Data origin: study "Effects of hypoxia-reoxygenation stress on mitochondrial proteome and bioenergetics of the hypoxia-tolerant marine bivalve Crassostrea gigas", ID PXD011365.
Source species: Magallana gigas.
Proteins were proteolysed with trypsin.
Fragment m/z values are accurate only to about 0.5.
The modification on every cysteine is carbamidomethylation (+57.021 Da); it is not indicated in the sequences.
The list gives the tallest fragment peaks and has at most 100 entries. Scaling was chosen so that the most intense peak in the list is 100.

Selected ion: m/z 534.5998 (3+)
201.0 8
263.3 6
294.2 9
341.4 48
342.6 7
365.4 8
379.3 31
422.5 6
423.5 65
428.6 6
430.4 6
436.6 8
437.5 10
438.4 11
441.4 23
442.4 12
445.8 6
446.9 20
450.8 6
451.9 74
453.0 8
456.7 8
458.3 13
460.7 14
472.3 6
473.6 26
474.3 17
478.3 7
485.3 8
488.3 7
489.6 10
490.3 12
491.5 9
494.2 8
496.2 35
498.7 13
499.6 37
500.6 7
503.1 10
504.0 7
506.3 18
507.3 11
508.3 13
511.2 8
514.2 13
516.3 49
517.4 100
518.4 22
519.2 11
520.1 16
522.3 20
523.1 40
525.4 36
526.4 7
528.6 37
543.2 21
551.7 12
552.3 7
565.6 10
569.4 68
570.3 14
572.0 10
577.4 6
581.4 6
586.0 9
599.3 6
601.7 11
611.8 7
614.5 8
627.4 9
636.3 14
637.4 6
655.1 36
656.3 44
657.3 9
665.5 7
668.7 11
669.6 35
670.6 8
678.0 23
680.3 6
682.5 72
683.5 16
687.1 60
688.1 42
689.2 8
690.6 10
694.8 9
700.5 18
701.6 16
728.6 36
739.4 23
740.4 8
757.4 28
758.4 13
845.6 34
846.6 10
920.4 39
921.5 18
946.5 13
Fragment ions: 294.2 y2, 441.4 y3, 569.4 y4, 682.5 y5, 845.6 y6, 423.5 y6^2, 946.5 y7, 543.2 b5, 656.3 b6, 757.4 b7, 379.3 b7^2, 920.4 b8, 460.7 b8^2, 517.4 b9^2, 581.4 b10^2, 655.1 b11^2, 728.6 b12^2, 665.5 y5-NH3, 739.4 b7-H2O, 451.9 b8-H2O^2, 528.6 parent-H2O^3, 570.3 y4 isotope, 657.3 b6 isotope, 683.5 y5 isotope, 740.4 b7-H2O isotope, 758.4 b7 isotope, 846.6 y6 isotope, 921.5 b8 isotope
Top hit: SPDQDLTYLQFFK
Estimated probability: 99%
Calculated mass: 1600.7773 Da
Precursor error: +0.2 ppm
Measured neutral mass: 1600.778 Da